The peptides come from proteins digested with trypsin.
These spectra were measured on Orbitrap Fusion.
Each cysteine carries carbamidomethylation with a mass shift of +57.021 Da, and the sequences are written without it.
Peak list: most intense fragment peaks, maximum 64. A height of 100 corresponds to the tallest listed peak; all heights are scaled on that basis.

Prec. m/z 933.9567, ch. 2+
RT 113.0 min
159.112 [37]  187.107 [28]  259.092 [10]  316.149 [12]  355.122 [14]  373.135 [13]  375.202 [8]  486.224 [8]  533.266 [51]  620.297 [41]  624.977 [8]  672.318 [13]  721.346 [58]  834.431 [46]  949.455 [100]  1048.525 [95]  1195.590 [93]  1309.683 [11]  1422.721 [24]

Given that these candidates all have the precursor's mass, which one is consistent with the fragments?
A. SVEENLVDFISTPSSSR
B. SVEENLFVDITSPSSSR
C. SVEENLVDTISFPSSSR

B
A count of matched b and y ions gives 8 for A, 11 for B and 6 for C.

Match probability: 0.99
Labelled peaks: 949.455 = y9; 1048.525 = y10; 1195.590 = y11; 721.346 = y7; 533.266 = y5; 834.431 = y8; 620.297 = y6; 159.112 = a2; 187.107 = b2; 1422.721 = y13; 355.122 = internal EEN-H2O; 672.318 = b6; 373.135 = internal EEN; 316.149 = b3; 259.092 = internal EE; 375.202 = internal NLF